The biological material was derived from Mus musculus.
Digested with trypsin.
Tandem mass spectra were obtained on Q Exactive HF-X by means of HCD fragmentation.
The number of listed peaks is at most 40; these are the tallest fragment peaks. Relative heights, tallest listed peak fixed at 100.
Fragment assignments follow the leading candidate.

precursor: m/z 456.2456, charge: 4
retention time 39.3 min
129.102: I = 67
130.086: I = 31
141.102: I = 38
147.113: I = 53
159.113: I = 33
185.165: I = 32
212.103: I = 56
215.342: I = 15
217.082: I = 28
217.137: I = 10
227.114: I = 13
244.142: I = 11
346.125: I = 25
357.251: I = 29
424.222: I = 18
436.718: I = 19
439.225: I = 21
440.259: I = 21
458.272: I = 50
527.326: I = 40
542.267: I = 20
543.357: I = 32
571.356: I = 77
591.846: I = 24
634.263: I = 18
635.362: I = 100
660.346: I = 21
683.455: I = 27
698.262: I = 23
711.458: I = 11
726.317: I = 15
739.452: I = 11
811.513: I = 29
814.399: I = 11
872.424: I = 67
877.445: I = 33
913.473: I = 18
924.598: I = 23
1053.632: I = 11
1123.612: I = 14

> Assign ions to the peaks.
y1 +K 147.113 | y4 +GGY 424.222 | y6 +HV 660.346 | y8 +PD 872.424 | y8++ 436.718 | y10++ +PN 542.267 | b2 +SR 244.142 | b4 +IT 458.272 | b5 +L 571.356 | b7 +PA 739.452 | y1-H2O 129.102 | y1-NH3 130.086 | b2-NH3 227.114 | b4-H2O 440.259

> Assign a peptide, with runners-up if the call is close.
SRITLPAPNPDHVGGYK (99%)
Probably mixed in: VSEELQARVPLK, 3+, precursor 456.93. Ions: y3 357.251 | y6 683.455 | y7 811.513 | b8 913.473 | y8 924.598